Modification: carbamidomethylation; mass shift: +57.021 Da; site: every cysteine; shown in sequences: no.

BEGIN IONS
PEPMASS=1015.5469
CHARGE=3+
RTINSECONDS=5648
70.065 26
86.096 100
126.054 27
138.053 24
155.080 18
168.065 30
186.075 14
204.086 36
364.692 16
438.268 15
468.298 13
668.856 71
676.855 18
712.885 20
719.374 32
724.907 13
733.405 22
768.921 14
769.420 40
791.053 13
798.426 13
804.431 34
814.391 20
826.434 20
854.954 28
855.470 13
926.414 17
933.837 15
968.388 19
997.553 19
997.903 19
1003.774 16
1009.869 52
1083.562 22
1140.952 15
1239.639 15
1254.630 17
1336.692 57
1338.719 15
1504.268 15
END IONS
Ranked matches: {"LNPLVSHLSLYDIAATPGVAADVSHINTR": "fairly high, 90%"}
Modifications: none; Calculated mass: 3043.6091 Da; Error: +3.2 ppm; Bonds covered: 9 of 28; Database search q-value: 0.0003; Protein: Malate dehydrogenase (L484_018688, W9S9W9); Location: 58-86; Precursor neutral mass: 3043.619 Da
Assignments:
L/I immonium: 86.096
y13++: 668.856
y13+: 1336.692
parent-NH3+++: 1009.869
b15++: 804.431
y14++: 719.374
b16++: 854.954
P immonium: 70.065
b13++: 733.405
y10+: 1083.562
internal-PG: 155.080
b12++: 676.855
y24++: 1254.630
y12+: 1239.639
b4+: 438.268
b14++: 768.921
b13-NH3++: 724.907

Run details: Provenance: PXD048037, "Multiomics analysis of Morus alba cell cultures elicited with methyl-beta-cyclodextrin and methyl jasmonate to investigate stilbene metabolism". The specimen is from Morus alba. Experimental condition: material: suspension culture cells; extract: total protein, phenol extraction, tryptic digest. Proteins were proteolysed with trypsin. The measurements used 6550 iFunnel Q-TOF LC/MS as the mass spectrometer and CID for fragmentation.